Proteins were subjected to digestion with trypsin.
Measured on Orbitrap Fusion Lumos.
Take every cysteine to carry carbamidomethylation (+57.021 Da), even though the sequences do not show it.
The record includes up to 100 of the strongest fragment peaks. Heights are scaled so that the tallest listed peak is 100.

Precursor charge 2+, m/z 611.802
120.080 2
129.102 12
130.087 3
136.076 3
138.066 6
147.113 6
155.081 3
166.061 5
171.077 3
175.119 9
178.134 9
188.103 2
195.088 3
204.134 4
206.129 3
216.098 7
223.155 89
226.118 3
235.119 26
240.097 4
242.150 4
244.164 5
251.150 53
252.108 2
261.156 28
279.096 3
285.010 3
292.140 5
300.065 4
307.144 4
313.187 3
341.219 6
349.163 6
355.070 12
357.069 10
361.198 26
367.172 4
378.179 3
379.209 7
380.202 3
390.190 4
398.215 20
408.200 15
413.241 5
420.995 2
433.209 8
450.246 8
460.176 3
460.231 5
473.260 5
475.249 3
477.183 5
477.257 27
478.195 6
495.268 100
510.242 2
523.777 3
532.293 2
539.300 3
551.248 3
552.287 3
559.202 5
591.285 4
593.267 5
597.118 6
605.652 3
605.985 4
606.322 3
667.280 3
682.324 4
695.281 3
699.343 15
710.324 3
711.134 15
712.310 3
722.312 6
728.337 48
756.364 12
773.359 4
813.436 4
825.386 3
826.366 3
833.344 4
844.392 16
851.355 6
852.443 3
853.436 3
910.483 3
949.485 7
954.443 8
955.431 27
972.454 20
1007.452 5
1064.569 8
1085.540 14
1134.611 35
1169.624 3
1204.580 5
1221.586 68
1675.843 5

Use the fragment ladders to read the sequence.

The 2+ precursor ion, m/z 611.802, has neutral mass 1221.589 Da.

Here is the y series, read from the C-terminus and starting from water plus a proton (19.018):
y1 147.113: +128.095 = K
y2 204.134: +57.021 = G
y3 261.156: +57.022 = G
y4 398.215: +137.059 = H
y5 495.268: +97.053 = P
y7 773.359: +278.091 = tentatively D + Y, or F + M, or M + M(+15.99), order unknown
y8 844.392: +71.033 = A
y9 972.454: +128.062 = Q
y10 1085.540: +113.086 = L/I
Final y -> MH+: 137.06 = H

b series, reading in from the N-terminus, initial value a proton (1.007):
b2 251.150: +250.143 = tentatively H + L/I, order unknown
b3 379.209: +128.059 = Q
b4 450.246: +71.037 = A
b6 728.337: +278.091 = tentatively D + Y, or F + M, or M + M(+15.99), order unknown
b7 825.386: +97.049 = P

Together the steps give HLQA[278.091 Da]PHGGK, with each open stretch written as its mass. Leu and Ile weigh the same, so both are written L.

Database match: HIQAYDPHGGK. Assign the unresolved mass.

278.091 Da is YD, whose residues add up to 278.090.
The whole peptide comes to 1221.589 Da, against 1221.589 measured.

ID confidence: 99%
Identified fragments: 129.102: y1-H2O, 130.087: y1-NH3, 136.076: imm Y, 147.113: y1, 195.088: HG internal, 204.134: y2, 223.155: a2, 235.119: PH internal, 242.150: IQ internal, 251.150: b2, 252.108: HGG internal, 261.156: y3, 279.096: YD internal, 292.140: PHG internal, 313.187: IQA internal, 349.163: PHGG internal, 361.198: b3-H2O, 378.179: y7-H2O(2+), 379.209: b3, 380.202: y4-H2O, 398.215: y4, 450.246: b4, 478.195: QAYD internal, 495.268: y5, 510.242: b9(2+), 593.267: y6-NH3, 710.324: b6-H2O, 728.337: b6, 773.359: y7, 825.386: b7, 844.392: y8, 954.443: y9-H2O, 955.431: y9-NH3, 972.454: y9, 1085.540: y10